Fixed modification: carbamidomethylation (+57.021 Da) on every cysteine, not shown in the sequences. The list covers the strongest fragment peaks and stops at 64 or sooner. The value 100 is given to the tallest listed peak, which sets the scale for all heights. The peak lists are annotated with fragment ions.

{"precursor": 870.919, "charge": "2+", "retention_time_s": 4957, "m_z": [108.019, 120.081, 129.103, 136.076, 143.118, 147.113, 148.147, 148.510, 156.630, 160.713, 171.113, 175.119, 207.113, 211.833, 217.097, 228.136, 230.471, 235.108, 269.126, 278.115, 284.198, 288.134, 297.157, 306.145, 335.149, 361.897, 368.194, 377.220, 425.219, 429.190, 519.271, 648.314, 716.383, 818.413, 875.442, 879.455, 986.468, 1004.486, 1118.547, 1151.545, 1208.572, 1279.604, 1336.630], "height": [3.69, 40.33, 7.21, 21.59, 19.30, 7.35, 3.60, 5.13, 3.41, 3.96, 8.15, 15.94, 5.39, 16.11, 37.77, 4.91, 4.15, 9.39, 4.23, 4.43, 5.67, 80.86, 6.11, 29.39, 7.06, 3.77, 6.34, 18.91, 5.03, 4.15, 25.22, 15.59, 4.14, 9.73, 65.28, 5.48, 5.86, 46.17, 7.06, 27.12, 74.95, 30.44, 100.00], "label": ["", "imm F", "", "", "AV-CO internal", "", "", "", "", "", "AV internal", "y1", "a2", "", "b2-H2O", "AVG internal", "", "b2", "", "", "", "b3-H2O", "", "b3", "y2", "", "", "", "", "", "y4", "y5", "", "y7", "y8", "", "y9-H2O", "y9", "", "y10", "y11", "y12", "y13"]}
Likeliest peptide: FSAVGAGFEGGLEALCR
Est. probability: 0.99
Formula: C76H117N21O24S | Theoretical neutral mass: 1739.8301 Da | Matched intensity: 81% | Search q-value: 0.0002 | Organism: Clostridioides difficile | Stretches of unproven order: F1-S2, G11-L12, A14-L15

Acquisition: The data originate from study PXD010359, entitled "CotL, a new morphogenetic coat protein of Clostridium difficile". The sample was taken from Clostridioides difficile 630. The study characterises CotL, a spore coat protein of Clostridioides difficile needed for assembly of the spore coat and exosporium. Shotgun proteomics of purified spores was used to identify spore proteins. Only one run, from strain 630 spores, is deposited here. Sample conditions: strain: 630; material: spores; extract: total spore proteins, urea 8 M. Proteins were subjected to digestion with trypsin. The instrument in this experiment was Q Exactive HF; ions were fragmented by HCD.